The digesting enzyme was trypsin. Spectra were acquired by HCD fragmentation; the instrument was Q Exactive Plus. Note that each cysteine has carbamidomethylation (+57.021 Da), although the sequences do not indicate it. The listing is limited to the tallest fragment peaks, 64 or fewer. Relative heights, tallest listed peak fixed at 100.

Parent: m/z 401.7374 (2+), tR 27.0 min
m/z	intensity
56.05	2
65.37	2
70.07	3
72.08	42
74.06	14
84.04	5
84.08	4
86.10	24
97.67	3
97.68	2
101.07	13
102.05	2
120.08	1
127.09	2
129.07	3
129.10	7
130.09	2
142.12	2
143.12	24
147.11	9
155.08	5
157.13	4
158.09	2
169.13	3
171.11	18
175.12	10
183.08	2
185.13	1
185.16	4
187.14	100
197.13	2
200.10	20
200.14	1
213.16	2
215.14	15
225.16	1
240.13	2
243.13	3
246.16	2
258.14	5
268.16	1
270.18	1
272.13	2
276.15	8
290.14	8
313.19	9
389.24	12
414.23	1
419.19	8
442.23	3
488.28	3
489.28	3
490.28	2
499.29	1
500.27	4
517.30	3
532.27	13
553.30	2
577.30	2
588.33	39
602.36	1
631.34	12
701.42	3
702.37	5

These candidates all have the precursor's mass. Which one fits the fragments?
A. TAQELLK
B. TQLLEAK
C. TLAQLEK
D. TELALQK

Select C (TLAQLEK). Matches among the b and y ions: 2 for A, 2 for B, 8 for C and 2 for D.

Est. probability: 0.99
Peak assignments: 147.11 is y1 | 276.15 is y2 | 389.24 is y3 | 517.30 is y4 | 588.33 is y5 | 701.42 is y6 | 215.14 is b2 | 414.23 is b4 | 129.10 is y1-H2O | 130.09 is y1-NH3 | 258.14 is y2-H2O | 499.29 is y4-H2O | 500.27 is y4-NH3 | 197.13 is b2-H2O | 268.16 is b3-H2O | 74.06 is a1 | 187.14 is a2 | 157.13 is int LA-CO | 185.13 is int LA | 200.10 is int AQ | 243.13 is int LE | 313.19 is int LAQ | 442.23 is int AQLE | 84.04 is immonium E-H2O | 84.08 is immonium K-NH3 | 86.10 is immonium L/I | 101.07 is immonium Q | 102.05 is immonium E